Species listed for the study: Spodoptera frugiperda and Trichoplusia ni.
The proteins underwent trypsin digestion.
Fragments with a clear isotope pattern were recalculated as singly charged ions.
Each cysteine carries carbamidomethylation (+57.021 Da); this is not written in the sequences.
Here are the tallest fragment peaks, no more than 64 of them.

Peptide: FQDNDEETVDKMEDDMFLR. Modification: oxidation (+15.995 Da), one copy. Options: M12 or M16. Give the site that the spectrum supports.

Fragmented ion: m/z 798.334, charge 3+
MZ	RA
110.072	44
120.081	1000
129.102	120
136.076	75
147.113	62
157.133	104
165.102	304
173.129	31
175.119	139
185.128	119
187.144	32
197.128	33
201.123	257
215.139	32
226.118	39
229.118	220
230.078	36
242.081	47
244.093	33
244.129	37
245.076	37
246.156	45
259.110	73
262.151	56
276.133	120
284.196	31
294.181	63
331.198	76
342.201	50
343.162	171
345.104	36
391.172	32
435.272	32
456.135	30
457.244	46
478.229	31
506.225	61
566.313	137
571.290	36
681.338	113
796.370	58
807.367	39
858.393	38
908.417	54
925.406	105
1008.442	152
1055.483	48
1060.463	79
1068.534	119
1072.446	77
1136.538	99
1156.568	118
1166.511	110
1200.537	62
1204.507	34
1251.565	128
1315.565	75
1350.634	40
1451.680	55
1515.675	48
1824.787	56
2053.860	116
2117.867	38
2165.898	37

Checked against y4 at 566.313, y5 at 681.338 and y7 at 925.406: M12 fits, no fit for M16. Modified at M12: FQDNDEETVDKM(+15.99)EDDMFLR.

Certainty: 0.99
Peak assignments: {"immonium F": 120.081, "y1": 175.119, "b2-NH3": 259.110, "b2": 276.133, "internal DND": 345.104, "y3": 435.272, "y4": 566.313, "y5": 681.338, "y6": 796.370, "y7": 925.406, "y8-CH4SO": 1008.442, "y8": 1072.446, "y9-CH4SO": 1136.538, "y9": 1200.537, "y10-CH4SO": 1251.565, "y10": 1315.565, "y11-CH4SO": 1350.634, "y12-CH4SO": 1451.680, "y12": 1515.675, "y15-CH4SO": 1824.787, "y17-CH4SO": 2053.860, "y17": 2117.867}